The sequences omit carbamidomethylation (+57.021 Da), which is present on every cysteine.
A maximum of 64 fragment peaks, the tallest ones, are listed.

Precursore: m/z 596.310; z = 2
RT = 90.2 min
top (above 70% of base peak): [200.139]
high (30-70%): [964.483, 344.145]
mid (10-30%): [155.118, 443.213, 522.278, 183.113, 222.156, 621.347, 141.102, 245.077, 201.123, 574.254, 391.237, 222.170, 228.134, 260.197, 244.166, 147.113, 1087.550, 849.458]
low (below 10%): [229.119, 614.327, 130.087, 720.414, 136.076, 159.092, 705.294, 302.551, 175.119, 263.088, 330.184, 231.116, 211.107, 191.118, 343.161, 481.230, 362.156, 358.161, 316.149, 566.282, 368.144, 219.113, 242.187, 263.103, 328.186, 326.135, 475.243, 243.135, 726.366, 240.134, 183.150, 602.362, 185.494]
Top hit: NIDEVVMMLK, 99%
Molecular formula: C51H90N12O16S2; Explained intensity: 64%; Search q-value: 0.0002; From protein: Coatomer subunit beta (KK1_000058, A0A151SGC2); Residues: 348-357
Peaks accounted for:
y1 147.113
y2 260.197
y3 391.237
y4 522.278
y5 621.347
y6 720.414
y7 849.458
y8 964.483
b2 228.134
b3 343.161
y1-NH3 130.087
y2-H2O 242.187
b2-NH3 211.107
b3-NH3 326.135
a2 200.139
int ID-CO 201.123
int ID 229.119
int VM 231.116
int DE 245.077
int MM 263.088
int EVV 328.186
int VVM 330.184
int DEV 344.145
int IDE 358.161
int VMM 362.156
int DEVV 443.213
int VMML 475.243

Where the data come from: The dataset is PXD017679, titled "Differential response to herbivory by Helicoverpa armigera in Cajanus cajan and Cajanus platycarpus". Sampled organism(s): Cajanus cajan. Sample conditions: material: leaf. The peptides come from proteins digested with trypsin. Measured on Q Exactive HF.